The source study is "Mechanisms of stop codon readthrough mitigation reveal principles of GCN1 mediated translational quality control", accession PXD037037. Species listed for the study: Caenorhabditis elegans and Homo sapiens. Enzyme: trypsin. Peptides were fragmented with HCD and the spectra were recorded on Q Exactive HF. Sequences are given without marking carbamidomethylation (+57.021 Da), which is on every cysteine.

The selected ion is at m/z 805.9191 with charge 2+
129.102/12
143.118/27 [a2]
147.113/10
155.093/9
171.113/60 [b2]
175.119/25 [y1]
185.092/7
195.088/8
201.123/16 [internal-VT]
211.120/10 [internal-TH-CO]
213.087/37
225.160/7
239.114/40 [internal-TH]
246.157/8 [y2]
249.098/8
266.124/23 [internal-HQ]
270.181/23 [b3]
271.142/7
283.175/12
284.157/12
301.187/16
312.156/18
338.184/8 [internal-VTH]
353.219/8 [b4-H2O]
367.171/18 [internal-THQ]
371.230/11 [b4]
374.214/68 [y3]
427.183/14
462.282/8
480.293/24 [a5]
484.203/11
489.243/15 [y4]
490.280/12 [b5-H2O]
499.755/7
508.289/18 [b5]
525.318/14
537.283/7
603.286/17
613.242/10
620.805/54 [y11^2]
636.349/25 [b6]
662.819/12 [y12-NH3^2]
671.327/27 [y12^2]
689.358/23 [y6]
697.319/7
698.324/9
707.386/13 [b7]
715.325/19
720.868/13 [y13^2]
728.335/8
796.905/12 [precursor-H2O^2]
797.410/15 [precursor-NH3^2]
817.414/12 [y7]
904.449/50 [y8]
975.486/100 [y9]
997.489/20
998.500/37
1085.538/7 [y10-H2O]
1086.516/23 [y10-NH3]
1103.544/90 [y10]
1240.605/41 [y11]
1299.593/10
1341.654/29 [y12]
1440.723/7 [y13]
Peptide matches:
1. AVVTHQASQSIDQAR: 99%
Modifications: none | Formula: C66H111N23O24 | Monoisotopic mass: 1609.8172 Da | Mass error: +4.0 ppm | Bonds covered: 12 of 14 | From protein: Probable acyl-coenzyme A oxidase acox-1.5 (acox-1.5, P34355) | Taxon: Caenorhabditis elegans